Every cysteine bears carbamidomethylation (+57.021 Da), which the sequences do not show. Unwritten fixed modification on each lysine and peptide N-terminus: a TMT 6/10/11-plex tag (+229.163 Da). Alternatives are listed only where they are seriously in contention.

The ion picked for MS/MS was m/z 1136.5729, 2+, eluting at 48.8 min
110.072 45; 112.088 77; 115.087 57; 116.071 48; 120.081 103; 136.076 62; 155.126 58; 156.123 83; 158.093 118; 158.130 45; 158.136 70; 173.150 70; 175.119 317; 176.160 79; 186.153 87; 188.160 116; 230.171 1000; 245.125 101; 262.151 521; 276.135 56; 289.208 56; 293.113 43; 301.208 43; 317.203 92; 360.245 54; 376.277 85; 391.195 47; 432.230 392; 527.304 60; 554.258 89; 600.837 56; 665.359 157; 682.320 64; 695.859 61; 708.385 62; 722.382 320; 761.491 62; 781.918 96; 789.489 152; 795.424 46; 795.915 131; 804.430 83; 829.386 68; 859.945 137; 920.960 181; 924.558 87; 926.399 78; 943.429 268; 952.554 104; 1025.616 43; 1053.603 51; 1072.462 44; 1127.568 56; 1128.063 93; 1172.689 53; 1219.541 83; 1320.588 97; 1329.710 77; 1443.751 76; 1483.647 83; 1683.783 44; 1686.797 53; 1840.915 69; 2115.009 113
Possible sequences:
1. SDKYTFENFQYESR: firm
PTMs: only the fixed ones
Calculated mass: 2271.1214 Da
Matched intensity: 77%
Backbone bonds with an ion: 13 of 13
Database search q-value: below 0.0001
From protein: Myozenin-2 (Myoz2, Q9JJW5)
Taxon: Mus musculus
Stretches of unproven order: none
Matched peaks: y1 175.119, y2 262.151, y3 391.195, y4 554.258, y5 682.320, y6 829.386, y7 943.429, y8 1072.462, y9 1219.541, y10 1320.588, y11 1483.647, y12 1840.915, y12++ 920.960, b1 317.203, b2 432.230, b3 789.489, b4 952.554, b5 1053.603, b7 1329.710, b7++ 665.359, b8 1443.751, b8++ 722.382, b9++ 795.915, b10++ 859.945, y1-NH3 158.093, y2-NH3 245.125, y7-NH3 926.399, a1 289.208, a3 761.491, a4 924.558, precursor-H2O++ 1127.568, precursor-NH3++ 1128.063, int. FQ 276.135, int. YE 293.113, R-NH3 immonium 112.088, F immonium 120.081, Y immonium 136.076, tag ion 230.171

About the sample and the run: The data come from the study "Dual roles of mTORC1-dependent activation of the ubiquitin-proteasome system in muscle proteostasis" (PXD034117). This one is from Mus musculus. Recorded for this sample: material: skeletal muscle. The digestion used trypsin. Mass spectrometer: Q Exactive HF.